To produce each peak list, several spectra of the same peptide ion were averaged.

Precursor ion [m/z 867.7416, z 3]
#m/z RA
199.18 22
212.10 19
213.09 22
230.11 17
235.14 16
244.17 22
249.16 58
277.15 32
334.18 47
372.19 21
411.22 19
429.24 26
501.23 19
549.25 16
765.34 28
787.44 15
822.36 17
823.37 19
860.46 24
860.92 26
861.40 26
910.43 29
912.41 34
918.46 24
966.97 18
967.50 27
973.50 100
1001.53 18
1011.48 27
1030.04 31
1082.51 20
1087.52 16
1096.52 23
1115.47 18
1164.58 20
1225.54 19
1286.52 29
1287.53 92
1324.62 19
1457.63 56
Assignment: DGKAETYFVALDDTGHVINSGYQT, fairly high
Modifications: none
Chemical formula: C114H169N29O41
Bond coverage: 8 of 23
Fragment ions: y2-H2O (230.11), b4 (372.19), b5 (501.23), b7 (765.34), b17++ (910.43), b8 (912.41), b18++ (966.97), b9 (1011.48), b10 (1082.51), b21-NH3++ (1087.52)

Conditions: The sample was sourced from Escherichia coli. Fragmentation method: HCD.